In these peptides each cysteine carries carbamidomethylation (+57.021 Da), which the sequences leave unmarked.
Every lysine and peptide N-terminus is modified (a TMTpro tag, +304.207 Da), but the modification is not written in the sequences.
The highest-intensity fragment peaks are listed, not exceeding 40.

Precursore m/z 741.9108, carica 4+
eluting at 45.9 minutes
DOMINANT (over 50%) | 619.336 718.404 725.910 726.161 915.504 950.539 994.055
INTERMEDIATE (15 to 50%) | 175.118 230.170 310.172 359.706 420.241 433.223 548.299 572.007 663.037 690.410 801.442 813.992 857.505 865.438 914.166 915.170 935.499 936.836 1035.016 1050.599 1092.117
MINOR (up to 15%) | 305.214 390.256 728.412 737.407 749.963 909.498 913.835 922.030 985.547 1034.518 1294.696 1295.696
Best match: DQAVM(ox)ISGESGAGKTEATKR, probability 99%
Modified residues: oxidation on M5
Chemical formula: C106[13C]21H217N29[15N]6O42S
Precursor mass error: -0.9 ppm
Bond coverage: 13 of 19
Protein: Unconventional myosin-Ic (MYO1C, O00159)
Location: 133-152
Species: Homo sapiens
Precursor neutral mass: 2963.614 Da
Residues whose order the peaks leave open: G11-A12, G13-E16, A17-K19
Ion assignments:
y1 175.118
y4++ 390.256
y8++ 749.963
y10++ 813.992
y11++ 857.505
y11+++ 572.007
y12++ 922.030
y13++ 950.539
y14++ 994.055
y14+++ 663.037
y15++ 1050.599
b1 420.241
b2 548.299
b3 619.336
b4 718.404
b5 865.438
y14-NH3++ 985.547
b5-CH4SO 801.442
a4 690.410
prec-CH4SO++++ 725.910
prec-H2O++++ 737.407
whole tag 305.214
prec-CH4SO++++ iso1 726.161

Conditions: Species of origin: Homo sapiens. Proteins were proteolysed with trypsin. Acquired on Orbitrap Exploris 480 with HCD.